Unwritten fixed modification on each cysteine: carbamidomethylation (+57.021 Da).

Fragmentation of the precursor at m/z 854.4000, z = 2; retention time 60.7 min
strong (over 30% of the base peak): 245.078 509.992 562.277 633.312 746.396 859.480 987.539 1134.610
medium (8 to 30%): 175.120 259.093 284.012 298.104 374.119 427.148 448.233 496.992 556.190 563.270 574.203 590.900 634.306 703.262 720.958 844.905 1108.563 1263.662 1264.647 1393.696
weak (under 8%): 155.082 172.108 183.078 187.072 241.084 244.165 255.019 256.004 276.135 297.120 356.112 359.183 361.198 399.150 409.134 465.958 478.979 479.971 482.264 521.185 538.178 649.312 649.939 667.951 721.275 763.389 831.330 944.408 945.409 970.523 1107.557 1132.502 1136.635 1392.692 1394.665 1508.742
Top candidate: Q(+0.98)ADEEFQILANSWR, probability 90%
Formula: C75H110N20O26
Matched intensity: 67%
Bond coverage: 11 of 13
Source protein: Dolichyl-diphosphooligosaccharide--protein glycosyltransferase subunit MAGT1 (MAGT1, Q9H0U3)
Protein positions: 92-105
Order not shown by the fragments: Q1-D3
Peak assignments:
ion	m/z
y1	175.120
b2-H2O	183.078
int(AD)	187.072
int(EE-H2O)	241.084
int(DE)	245.078
int(EE)	259.093
int(FQ)	276.135
b3-H2O	298.104
int(DEE-H2O)	356.112
y2	361.198
int(DEE)	374.119
b4-H2O	427.148
y3	448.233
b5-H2O	556.190
y4	562.277
b5	574.203
y5	633.312
b6-H2O	703.262
b6	721.275
y6	746.396
b7-H2O	831.330
y7	859.480
b8-H2O	944.408
b8-H2O 13C	945.409
y8-NH3	970.523
y8	987.539
y9	1134.610
y10	1263.662
y11	1392.692

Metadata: Sample source (organism): Homo sapiens. Enzyme: trypsin. Note that fragmentation was by HCD.